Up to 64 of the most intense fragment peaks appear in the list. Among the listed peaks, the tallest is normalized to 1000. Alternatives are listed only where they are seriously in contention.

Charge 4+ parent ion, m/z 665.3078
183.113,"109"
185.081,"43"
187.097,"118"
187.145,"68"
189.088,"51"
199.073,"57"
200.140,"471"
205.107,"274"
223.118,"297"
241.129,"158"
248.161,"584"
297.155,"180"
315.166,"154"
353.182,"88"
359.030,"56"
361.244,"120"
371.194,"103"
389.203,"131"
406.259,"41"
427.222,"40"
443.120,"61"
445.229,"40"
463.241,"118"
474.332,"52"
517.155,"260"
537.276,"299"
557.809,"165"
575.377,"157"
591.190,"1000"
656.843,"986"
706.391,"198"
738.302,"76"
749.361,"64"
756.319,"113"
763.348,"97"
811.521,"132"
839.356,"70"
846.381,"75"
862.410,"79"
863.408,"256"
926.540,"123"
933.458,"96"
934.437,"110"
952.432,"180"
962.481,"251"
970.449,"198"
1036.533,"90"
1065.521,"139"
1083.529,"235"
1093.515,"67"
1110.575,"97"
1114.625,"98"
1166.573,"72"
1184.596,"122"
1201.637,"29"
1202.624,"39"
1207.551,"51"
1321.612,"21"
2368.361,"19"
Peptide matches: {"NLANLNHSGNTNSNNMVNDMNNKK": "90%"}
PTMs: none; Intensity explained: 15%; Backbone bonds with an ion: 7 of 23; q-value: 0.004; Stretches of unproven order: N1-H7, S8-S13, D19-K24
Fragment annotation:
749.361: y6
863.408: y7
962.481: y8
1093.515: y9
1207.551: y10
1321.612: y11
389.203: b7(2+)
846.381: y7-NH3
200.140: a2

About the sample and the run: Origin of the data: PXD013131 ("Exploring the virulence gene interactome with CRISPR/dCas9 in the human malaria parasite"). The sample was prepared from Plasmodium falciparum 3D7. Sample details: strain: 3D7. Cleaved with trypsin. These are HCD spectra acquired on Q Exactive HF-X.